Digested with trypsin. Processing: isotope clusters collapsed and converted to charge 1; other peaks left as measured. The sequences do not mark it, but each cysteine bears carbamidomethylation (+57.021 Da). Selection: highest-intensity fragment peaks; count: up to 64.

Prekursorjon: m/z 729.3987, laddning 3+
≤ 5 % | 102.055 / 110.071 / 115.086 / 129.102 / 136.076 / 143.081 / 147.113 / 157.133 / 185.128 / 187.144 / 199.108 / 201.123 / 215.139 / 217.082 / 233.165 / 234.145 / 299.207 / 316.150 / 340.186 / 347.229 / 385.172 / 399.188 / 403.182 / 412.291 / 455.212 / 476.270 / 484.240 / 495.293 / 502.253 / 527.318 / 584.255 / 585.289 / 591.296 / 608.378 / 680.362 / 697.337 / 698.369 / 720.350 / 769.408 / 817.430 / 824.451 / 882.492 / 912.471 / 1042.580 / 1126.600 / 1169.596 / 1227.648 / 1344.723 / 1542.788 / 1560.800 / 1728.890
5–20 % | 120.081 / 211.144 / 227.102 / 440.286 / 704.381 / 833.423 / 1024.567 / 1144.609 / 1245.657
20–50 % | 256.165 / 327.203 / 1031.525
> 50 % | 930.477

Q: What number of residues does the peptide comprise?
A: Peptide length = 21 residues.

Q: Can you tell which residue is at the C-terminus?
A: Residue: lysine (K).

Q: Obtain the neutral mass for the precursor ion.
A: 2185.174 Da, where the mass equals 3 times (m/z − 1.00728).

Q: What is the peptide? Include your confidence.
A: AAIAISVSEVTLTPEIDELSK
Confidence in the match: very high, 99%

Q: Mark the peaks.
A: {"imm. E": 102.055, "a2": 115.086, "y1-H2O": 129.102, "b2": 143.081, "y1": 147.113, "internal AI-CO": 157.133, "internal AI": 185.128, "internal TL-CO": 187.144, "internal TP": 199.108, "internal IS": 201.123, "internal TL": 215.139, "internal SE": 217.082, "internal PE": 227.102, "y2": 234.145, "b3": 256.165, "a4": 299.207, "internal VSE": 316.150, "b4": 327.203, "internal PEI": 340.186, "y3": 347.229, "internal SVSE": 403.182, "a5": 412.291, "b5": 440.286, "internal PEID": 455.212, "y4": 476.270, "b6": 527.318, "internal PEIDE": 584.255, "y5": 591.296, "b7-H2O": 608.378, "internal PEIDEL": 697.337, "y6": 704.381, "b9-H2O": 824.451, "y7": 833.423, "y8-H2O": 912.471, "y8": 930.477, "b11-H2O": 1024.567, "y9": 1031.525, "b11": 1042.580, "y10-H2O": 1126.600, "y10": 1144.609, "y11-H2O": 1227.648, "y11": 1245.657, "y12": 1344.723, "y14-H2O": 1542.788, "y14": 1560.800, "y16-H2O": 1728.890}

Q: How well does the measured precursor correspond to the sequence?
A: By calculation the m/z is 729.3983, which means an error of +0.6 ppm.

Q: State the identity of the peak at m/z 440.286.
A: The ion b5 gives the peak at m/z 440.286; it corresponds to the first 5 residues (AAIAI), charge 1+.

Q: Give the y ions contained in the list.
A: y1, y2, y3, y4, y5, y6, y7, y8, y9, y10, y11, y12 and y14.